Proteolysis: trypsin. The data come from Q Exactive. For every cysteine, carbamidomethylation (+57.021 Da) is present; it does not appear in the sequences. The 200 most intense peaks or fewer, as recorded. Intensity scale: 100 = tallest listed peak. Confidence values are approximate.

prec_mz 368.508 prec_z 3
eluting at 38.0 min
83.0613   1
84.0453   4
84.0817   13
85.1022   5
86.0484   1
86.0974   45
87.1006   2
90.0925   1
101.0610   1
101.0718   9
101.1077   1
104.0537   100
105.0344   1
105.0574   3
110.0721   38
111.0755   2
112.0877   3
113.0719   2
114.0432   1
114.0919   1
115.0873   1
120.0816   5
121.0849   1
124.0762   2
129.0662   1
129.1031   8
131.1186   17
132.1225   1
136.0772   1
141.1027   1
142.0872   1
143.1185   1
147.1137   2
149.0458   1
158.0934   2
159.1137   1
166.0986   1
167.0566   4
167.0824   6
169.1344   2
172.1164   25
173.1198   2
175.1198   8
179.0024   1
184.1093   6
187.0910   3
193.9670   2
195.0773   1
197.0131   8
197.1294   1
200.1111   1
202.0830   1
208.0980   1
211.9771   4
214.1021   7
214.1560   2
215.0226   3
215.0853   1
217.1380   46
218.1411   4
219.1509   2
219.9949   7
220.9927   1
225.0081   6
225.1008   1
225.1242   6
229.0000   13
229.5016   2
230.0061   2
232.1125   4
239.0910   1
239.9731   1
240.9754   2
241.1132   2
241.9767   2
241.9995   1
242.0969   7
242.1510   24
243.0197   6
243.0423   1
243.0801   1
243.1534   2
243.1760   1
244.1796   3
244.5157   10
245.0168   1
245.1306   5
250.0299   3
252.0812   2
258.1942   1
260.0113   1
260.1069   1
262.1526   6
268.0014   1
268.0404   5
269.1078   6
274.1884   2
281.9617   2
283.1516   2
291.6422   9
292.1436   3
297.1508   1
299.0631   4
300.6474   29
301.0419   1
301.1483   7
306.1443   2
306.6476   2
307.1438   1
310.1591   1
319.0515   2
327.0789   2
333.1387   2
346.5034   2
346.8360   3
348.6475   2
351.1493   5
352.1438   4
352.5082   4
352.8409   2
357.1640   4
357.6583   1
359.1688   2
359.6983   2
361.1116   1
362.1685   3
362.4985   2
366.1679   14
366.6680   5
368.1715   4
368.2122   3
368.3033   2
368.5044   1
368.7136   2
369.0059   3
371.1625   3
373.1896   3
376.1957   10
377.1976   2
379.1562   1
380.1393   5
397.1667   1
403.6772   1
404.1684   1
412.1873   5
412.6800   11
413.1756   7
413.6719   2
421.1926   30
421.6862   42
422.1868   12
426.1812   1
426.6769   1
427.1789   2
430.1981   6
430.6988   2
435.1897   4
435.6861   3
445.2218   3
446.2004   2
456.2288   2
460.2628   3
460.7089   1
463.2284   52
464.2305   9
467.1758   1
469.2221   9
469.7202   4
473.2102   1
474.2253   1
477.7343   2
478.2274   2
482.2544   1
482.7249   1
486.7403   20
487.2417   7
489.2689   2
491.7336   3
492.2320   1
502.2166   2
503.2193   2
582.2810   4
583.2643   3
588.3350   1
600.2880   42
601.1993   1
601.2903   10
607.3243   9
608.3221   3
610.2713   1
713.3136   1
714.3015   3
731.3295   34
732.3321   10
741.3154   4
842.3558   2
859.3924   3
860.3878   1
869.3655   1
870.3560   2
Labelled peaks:
84.0453	Imm-Q-NH3
86.0974	Imm-L/I
87.1006	Imm-L/I 13C
101.0718	Imm-Q
104.0537	Imm-M
105.0574	Imm-M 13C
110.0721	Imm-H
111.0755	Imm-H 13C
112.0877	Imm-R-NH3
158.0934	y1-NH3+
175.1198	y1+
202.0830	internal-SN
214.1560	internal-LQ-CO
217.1380	a2+
218.1411	a2+ 13C
225.1008	internal-HS
232.1125	internal-QM-CO
241.1132	internal-MH-CO
242.1510	internal-LQ
245.1306	b2+
260.1069	internal-QM
262.1526	y2+
269.1078	internal-MH
291.6422	y5-H2O++
292.1436	y5-H2O++ 13C
300.6474	y5++
301.1483	y5++ 13C
357.1640	y6-H2O++
357.6583	y6-NH3++
359.1688	y3-NH3+
366.1679	y6++
366.6680	y6++ 13C
373.1896	b3+
376.1957	y3+
377.1976	y3+ 13C
397.1667	internal-QMH
412.6800	b7-H2O++
413.1756	b7-NH3++
421.1926	y7-H2O++
421.6862	b7++
422.1868	b7++ 13C
430.1981	y7++
430.6988	y7++ 13C
445.2218	y4-H2O+
446.2004	y4-NH3+
463.2284	y4+
464.2305	y4+ 13C
477.7343	y8-H2O++
478.2274	y8-NH3++
486.7403	y8++
487.2417	y8++ 13C
582.2810	y5-H2O+
583.2643	y5-NH3+
600.2880	y5+
601.2903	y5+ 13C
713.3136	y6-H2O+
714.3015	y6-NH3+
731.3295	y6+
732.3321	y6+ 13C
859.3924	y7+
Proposed sequence: MLQMHSNSR
Confidence in the match: very strong
Modified residues: none
Formula: C43H74N16O14S2
Monoisotopic mass: 1102.5012 Da
Matched intensity: 65%
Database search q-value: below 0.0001
Observed mass: 1102.502 Da
Order taken from the database: none